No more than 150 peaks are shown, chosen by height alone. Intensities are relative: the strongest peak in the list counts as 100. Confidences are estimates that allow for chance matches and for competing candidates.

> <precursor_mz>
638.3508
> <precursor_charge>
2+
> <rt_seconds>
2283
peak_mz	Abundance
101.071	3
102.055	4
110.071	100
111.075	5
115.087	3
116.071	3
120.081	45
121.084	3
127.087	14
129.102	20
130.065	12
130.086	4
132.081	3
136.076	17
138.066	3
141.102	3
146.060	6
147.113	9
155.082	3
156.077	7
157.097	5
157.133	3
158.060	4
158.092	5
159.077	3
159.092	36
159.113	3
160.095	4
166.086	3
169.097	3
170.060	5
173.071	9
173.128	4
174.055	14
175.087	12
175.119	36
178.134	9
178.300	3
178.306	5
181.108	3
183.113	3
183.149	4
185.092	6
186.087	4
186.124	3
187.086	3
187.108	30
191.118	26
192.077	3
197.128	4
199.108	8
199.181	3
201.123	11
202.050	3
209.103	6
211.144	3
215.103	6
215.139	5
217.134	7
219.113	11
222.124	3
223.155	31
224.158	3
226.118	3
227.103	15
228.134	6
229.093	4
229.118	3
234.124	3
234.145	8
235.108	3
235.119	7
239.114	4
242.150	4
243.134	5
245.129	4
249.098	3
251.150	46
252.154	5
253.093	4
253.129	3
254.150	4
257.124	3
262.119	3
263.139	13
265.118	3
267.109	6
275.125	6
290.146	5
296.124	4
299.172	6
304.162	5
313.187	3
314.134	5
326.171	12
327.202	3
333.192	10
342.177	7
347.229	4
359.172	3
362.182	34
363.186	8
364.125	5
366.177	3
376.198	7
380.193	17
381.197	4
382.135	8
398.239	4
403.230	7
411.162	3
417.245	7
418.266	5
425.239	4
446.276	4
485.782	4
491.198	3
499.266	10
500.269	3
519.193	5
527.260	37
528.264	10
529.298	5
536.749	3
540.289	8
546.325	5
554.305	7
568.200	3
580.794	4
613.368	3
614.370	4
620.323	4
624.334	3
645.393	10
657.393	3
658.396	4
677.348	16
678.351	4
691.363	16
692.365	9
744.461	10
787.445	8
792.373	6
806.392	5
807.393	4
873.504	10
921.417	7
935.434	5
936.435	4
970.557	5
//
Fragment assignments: 147.113 y1 +K, 234.145 y2 +S, 347.229 y3 +L, 418.266 y4 +A, 546.325 y5 +Q, 645.393 y6 +V, 744.461 y7 +V, 873.504 y8 +E, 970.557 y9 +P, 485.782 y9²⁺, 529.298 y10²⁺ +S, 219.113 b2 +AF, 129.102 y1-H2O, 130.086 y1-NH3, 191.118 a2, 101.071 immonium Q, 102.055 immonium E, 120.081 immonium F, 121.084 immonium F M+1
Candidates, best first: {"AFSPEVVQALSK": "99%"}
Modifications: none
Bonds covered: 10 of 11
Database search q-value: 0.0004
From protein: 15-hydroxyprostaglandin dehydrogenase [NAD(+)] (O3P69_006842, A0AAW0U176)
Location: 223-234
Neutral mass: 1274.687 Da

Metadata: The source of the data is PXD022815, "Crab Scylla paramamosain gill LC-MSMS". organism=Scylla paramamosain. Label-free proteomics of mud crab gills to study responses to low (5 ppt) and high (33 ppt) salinity compared with 25 ppt control, after 6 hours and 10 days of exposure. Three individuals per group were sampled. Proteins were cut into peptides with trypsin. MS/MS on Orbitrap Fusion Lumos, fragmentation by HCD.